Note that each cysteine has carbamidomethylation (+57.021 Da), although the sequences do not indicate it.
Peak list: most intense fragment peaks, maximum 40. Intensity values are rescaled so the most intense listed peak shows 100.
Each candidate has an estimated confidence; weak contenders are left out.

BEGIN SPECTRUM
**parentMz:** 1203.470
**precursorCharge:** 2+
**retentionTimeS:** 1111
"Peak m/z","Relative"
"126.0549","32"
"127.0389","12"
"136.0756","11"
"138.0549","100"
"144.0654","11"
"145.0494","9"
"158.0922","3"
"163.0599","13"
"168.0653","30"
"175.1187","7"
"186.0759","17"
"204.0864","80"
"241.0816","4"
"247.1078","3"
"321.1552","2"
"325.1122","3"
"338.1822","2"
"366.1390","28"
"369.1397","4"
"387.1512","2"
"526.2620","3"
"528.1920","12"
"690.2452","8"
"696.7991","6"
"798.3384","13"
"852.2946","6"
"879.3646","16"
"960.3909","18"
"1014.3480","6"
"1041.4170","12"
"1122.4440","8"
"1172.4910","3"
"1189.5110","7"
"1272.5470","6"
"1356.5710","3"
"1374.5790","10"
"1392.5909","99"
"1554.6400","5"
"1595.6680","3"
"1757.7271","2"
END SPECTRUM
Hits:
1) EEQYN(+1216.42)STYR (highly likely)
Modifications: an N-glycan of composition HexNAc2Hex5 on N5
Theoretical neutral mass: 2404.9276 Da
Matched intensity: 80%
Cleavages seen: 4 of 8
Annotated peaks: 138.0549 -> HexNAc fragment, 1392.5909 -> Y1, 204.0864 -> HexNAc, 168.0653 -> HexNAc-2H2O, 366.1390 -> HexHexNAc, 960.3909 -> Y4^2+, 186.0759 -> HexNAc-H2O, 879.3646 -> Y3^2+, 798.3384 -> Y2^2+, 1041.4170 -> Y5^2+, 528.1920 -> Hex2HexNAc, 136.0756 -> immonium Y, 144.0654 -> HexNAc fragment, 1189.5110 -> Y0, 175.1187 -> y1, 696.7991 -> Y1^2+, 369.1397 -> b3-H2O, 241.0816 -> b2-H2O, 1595.6680 -> Y2, 526.2620 -> y4, 158.0922 -> y1-NH3, 321.1552 -> y2-NH3, 338.1822 -> y2, 1757.7271 -> Y3, 387.1512 -> b3

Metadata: Source organism: Homo sapiens. The study characterises N-glycans occupying variable domain glycosylation sites of B cell receptors from patient-derived follicular lymphoma tumours, with chronic lymphocytic leukemia B cell clones as comparators. Immunoglobulins (IgG and IgM BCRs) were separated on gels and bands were digested and analysed by glycopeptide LC-MS; molecular dynamics relates glycan processing to site accessibility. Proteins were subjected to digestion with trypsin. The mass spectrometer was Orbitrap Exploris 480.